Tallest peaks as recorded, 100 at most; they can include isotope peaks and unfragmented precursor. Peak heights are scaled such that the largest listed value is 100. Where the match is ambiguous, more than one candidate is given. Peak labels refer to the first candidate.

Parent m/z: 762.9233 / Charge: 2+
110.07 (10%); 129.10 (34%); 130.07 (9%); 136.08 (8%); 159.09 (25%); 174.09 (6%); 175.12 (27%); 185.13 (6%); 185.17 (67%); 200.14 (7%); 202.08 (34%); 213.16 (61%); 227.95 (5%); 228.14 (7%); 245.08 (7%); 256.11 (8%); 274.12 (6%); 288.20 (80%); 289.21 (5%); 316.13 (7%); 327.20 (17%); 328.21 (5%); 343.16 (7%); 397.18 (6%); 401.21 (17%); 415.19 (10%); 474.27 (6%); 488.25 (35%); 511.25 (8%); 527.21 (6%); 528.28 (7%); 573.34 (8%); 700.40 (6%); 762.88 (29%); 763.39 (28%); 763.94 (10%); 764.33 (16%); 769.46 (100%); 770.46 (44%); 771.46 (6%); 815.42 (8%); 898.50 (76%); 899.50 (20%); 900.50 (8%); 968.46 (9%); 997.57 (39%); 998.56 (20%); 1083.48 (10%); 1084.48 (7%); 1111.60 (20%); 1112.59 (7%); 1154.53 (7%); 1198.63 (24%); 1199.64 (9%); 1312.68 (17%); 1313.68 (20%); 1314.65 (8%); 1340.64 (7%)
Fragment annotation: 175.12 is y1 +R | 288.20 is y2 +L | 474.27 is y4 +AD | 573.34 is y5 +V | 769.46 is y7 +PV | 898.50 is y8 +E | 997.57 is y9 +V | 1111.60 is y10 +N | 1198.63 is y11 +S | 1312.68 is y12 +N | 213.16 is b2 +VI | 327.20 is b3 +N | 528.28 is b5 +SN | 511.25 is b5-NH3 | 185.17 is a2 | 174.09 is int(NS-CO) | 200.14 is int(IN-CO) | 202.08 is int(NS) | 228.14 is int(IN) | 316.13 is int(NSN) | 343.16 is int(NVE) | 415.19 is int(NSNV) | 289.21 is y2 iso1 | 328.21 is b3 iso1 | 770.46 is y7 iso1 | 771.46 is y7 iso2 | 899.50 is y8 iso1 | 900.50 is y8 iso2 | 1199.64 is y11 iso1 | 1313.68 is y12 iso1
Leading candidate: VINSNVEPVVADLR
Chance of being right: 99%
Other possibilities: n/a
Formula: C66H113N19O22; Mass error: +0.8 ppm; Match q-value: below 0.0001; Protein match: Mammalian cell entry related domain protein (Pden_2315, A1B4G2); Location: 321-334; Protein's organism: Paracoccus denitrificans

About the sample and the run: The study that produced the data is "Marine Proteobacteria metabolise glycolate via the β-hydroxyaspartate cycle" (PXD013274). In terms of species, the sample is from Paracoccus denitrificans PD1222. Sample conditions: strain: PD1222; material: cells; time: mid-exponential phase; extract: SDS lysate, tryptic peptides (SP3). Proteins were digested with trypsin. Mass spectrometer: Q Exactive.